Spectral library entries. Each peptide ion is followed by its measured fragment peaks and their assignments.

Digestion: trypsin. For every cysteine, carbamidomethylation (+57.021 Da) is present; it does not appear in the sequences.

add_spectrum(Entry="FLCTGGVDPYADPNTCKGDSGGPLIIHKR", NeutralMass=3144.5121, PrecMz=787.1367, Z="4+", ions={216.098: (7, "NT internal"), 223.155: (14, "IH-CO internal"), 224.155: 3, 233.129: 15, 233.164: (43, "a2"), 234.090: (9, "CT-CO internal"), 239.114: 5, 251.150: (15, "IH internal"), 252.149: 3, 261.120: 10, 261.156: (18, "b2"), 262.085: (11, "CT internal"), 272.125: (4, "GVD internal"), 274.118: 3, 287.170: 6, 303.213: (7, "y2"), 315.163: 3, 319.106: (5, "CTG internal"), 329.145: (6, "GGVD internal"), 330.177: 4, 332.157: 5, 341.146: 4, 350.131: (3, "YAD internal"), 361.182: 4, 366.178: 4, 376.118: 6, 376.141: 5, 421.191: (14, "b3"), 430.193: 9, 438.791: (6, "y7++"), 440.271: (18, "y3"), 447.188: (29, "DPYA internal"), 475.189: 5, 481.202: 4, 539.329: (6, "y10++"), 553.357: (26, "y4"), 562.214: 12, 572.213: 4, 584.276: 5, 590.219: 10, 594.288: 7, 601.285: 4, 604.265: 3, 611.654: 3, 617.328: (18, "y17+++"), 625.352: (3, "y12++"), 629.304: 4, 666.440: (15, "y5"), 689.403: (4, "y13++"), 700.344: 5, 707.349: (3, "a7"), 717.343: (4, "b7-H2O"), 735.345: (4, "b7"), 741.357: 5, 751.354: 3, 759.372: 5, 766.054: (17, "y21+++"), 769.361: 18, 769.911: 4, 773.321: 8, 775.318: 4, 779.519: (4, "y6"), 804.394: (5, "y22+++"), 819.935: (7, "y15++"), 850.371: (10, "b8"), 876.576: (8, "y7"), 876.954: (4, "y16++"), 882.444: 4, 882.928: 9, 916.484: (5, "y17-H2O++"), 916.979: (11, "y17-NH3++"), 925.488: (100, "y17++"), 933.607: (4, "y8"), 934.419: 4, 935.426: 5, 941.390: 3, 983.002: (17, "y18++"), 990.622: (7, "y9"), 1006.425: 3, 1010.014: (3, "y19-NH3++"), 1018.525: (18, "y19++"), 1047.496: 3, 1053.992: 3, 1054.496: 13, 1069.441: (4, "b20-H2O++"), 1077.653: (17, "y10"), 1100.051: (13, "y20++"), 1111.028: 4, 1119.522: 3, 1140.066: (6, "y21-NH3++"), 1140.584: 3, 1148.579: (39, "y21++"), 1161.597: 4, 1192.695: (4, "y11"), 1197.542: 7, 1206.094: (10, "y22++"), 1207.076: 5, 1219.504: 4, 1249.704: (17, "y12"), 1377.812: (4, "y13")})
Probability correct: 99%